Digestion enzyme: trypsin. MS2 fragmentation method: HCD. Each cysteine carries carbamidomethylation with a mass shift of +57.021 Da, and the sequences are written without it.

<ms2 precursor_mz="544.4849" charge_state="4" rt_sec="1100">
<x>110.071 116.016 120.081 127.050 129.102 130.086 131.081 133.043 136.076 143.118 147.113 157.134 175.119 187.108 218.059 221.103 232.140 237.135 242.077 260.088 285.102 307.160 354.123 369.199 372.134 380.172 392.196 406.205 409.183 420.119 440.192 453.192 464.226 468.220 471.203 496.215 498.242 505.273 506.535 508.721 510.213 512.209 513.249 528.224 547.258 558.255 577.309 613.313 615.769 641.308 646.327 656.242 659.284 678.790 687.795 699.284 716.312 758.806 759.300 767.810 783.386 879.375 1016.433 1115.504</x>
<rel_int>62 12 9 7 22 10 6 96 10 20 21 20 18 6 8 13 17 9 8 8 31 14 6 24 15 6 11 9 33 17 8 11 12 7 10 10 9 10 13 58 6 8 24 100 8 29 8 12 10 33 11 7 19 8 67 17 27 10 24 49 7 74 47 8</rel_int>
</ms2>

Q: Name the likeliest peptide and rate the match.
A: M[+15.9949]HSVGICGSDVHYW[+31.9898]EHGR (fairly high)

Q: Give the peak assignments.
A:
b_5: 528.224
immonium C(cam): 133.043
y_6: 879.375
y_11++: 687.795
immonium H: 110.071
y_7++: 508.721
y_12++: 767.810
y_7: 1016.433
b_6: 641.308
b_2: 285.102
y_8++: 558.255
y_5: 716.312
y_12-NH3++: 759.300
y_3: 369.199
y_10++: 659.284
y_1: 175.119
y_2: 232.140
y_5-NH3: 699.284
internal-CGSD: 420.119
b_3: 372.134
b_2-CH4SO: 221.103
a_6: 613.313
b_5-CH4SO: 464.226
b_4-H2O: 453.192
immonium Y: 136.076
b_4: 471.203
y_9++: 615.769
y_12-H2O++: 758.806
internal-VH: 237.135
y_4: 498.242
y_6++: 440.192
y_11-H2O++: 678.790
internal-GSD: 260.088
y_8: 1115.504
internal-GSD-H2O: 242.077
internal-CG: 218.059
y_12+++: 512.209
b_6-CH4SO: 577.309
b_5-H2O: 510.213
internal-SV: 187.108
b_3-H2O: 354.123

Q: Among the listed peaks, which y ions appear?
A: y1, y2, y3, y4, y5, y6, y7, y8, y9, y10, y11 and y12.